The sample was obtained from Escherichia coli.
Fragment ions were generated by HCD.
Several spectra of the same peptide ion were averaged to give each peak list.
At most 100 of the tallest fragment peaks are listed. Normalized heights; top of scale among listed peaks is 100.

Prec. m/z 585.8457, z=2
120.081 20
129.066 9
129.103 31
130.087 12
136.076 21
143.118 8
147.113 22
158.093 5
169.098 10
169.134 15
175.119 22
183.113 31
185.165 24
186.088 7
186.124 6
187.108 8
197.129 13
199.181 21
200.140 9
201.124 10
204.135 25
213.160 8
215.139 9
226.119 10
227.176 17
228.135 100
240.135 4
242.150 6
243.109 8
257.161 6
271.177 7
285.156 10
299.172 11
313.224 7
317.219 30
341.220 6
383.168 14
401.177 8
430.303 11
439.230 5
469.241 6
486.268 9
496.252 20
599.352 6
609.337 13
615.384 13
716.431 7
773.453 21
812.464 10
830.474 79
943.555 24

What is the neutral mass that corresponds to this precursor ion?
1169.677 Da = 2 × (m/z − 1.00728).

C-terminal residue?
Lysine (K)

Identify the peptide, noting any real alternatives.
GAVIGGTGGAILGK
Conf.: 0.99

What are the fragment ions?
y1 +K 147.113, y2 +G 204.135, y3 +L 317.219, y4 +I 430.303, y7 +GGA 615.384, y8 +T 716.431, y9 +G 773.453, y10 +G 830.474, y11 +I 943.555, b2 +GA 129.066, b3 +V 228.135, b4 +I 341.220, y1-H2O 129.103, y1-NH3 130.087, y2-H2O 186.124, y2-NH3 187.108, y10-H2O 812.464, a3 200.140, a4 313.224, internal VI-CO 185.165, internal GGA 186.088, internal IL-CO 199.181, internal VI 213.160, internal IL 227.176, internal GAI 242.150, internal GGAI 299.172

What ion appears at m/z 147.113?
The ion y1 gives the peak at m/z 147.113; it corresponds to the last residue (K), charge 1+.

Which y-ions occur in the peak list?
y1, y2, y3, y4, y7, y8, y9, y10 and y11.

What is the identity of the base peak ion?
m/z 228.135 = b3; the first 3 residues (GAV), charge 1+.